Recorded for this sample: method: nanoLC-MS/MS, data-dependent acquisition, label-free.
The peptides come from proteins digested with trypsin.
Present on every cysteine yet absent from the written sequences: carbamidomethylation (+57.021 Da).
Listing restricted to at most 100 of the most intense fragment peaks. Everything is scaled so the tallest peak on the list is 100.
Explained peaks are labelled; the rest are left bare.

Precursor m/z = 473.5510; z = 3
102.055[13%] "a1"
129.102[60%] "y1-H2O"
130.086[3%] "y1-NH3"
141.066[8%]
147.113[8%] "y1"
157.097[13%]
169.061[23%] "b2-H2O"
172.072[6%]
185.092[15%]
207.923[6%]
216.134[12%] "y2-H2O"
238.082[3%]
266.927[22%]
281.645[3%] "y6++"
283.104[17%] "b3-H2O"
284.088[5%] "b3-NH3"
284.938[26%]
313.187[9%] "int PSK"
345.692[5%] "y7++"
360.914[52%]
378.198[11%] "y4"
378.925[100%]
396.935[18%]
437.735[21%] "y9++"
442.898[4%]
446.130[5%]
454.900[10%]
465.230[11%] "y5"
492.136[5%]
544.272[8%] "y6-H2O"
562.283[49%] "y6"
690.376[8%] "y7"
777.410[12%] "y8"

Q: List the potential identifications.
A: EGNEDPSKPSSGSK (confidence 99%)

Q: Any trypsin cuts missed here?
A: Zero missed sites.